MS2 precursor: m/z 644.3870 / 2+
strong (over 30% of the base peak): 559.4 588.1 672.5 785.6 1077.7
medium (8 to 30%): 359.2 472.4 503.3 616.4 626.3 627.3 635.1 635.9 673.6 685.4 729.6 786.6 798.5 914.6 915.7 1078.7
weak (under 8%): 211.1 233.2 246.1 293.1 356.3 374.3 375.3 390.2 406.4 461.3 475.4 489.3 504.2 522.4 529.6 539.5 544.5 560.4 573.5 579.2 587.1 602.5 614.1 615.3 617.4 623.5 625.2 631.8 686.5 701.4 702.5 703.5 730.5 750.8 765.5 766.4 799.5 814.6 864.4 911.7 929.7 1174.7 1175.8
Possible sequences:
1. LPYEILSLLAR: 99%
Modified residues: none | Elemental formula: C61H102N14O16 | Theoretical neutral mass: 1286.7598 Da | Error: -0.3 ppm | Backbone bonds with an ion: 9 of 10 | Order not shown by the fragments: A10-R11
Peak assignments: {"211.1": "b2", "246.1": "y2", "356.3": "b3-H2O", "359.2": "y3", "374.3": "b3", "472.4": "y4", "475.4": "a4", "503.3": "b4", "504.2": "b4 iso1", "539.5": "y9^2+", "559.4": "y5", "560.4": "y5 iso1", "588.1": "y10^2+", "616.4": "b5", "617.4": "b5 iso1", "672.5": "y6", "673.6": "y6 iso1", "729.6": "b6", "730.5": "b6 iso1", "785.6": "y7", "786.6": "y7 iso1", "798.5": "b7-H2O", "799.5": "b7-H2O iso1", "911.7": "b8-H2O", "914.6": "y8", "915.7": "y8 iso1", "929.7": "b8", "1077.7": "y9", "1078.7": "y9 iso1", "1174.7": "y10", "1175.8": "y10 iso1"}

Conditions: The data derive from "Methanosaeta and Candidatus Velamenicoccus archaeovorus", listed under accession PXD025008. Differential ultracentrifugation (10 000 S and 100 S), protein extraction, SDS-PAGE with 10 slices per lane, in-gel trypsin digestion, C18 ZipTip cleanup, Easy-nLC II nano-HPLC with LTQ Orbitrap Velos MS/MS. Sample details: run type: fraction series; organism: Methanosaeta and Candidatus Velamenicoccus archaeovorus (enrichment culture); material: cells; medium: methanogenic medium with limonene as carbon source; extract: 10 000 S pellet (10kS cells); fraction: gel slice 10. Protein digestion was performed with trypsin. Run on LTQ Orbitrap Velos, fragmented with CID. Low-resolution MS/MS; allow 0.5 m/z on fragment masses.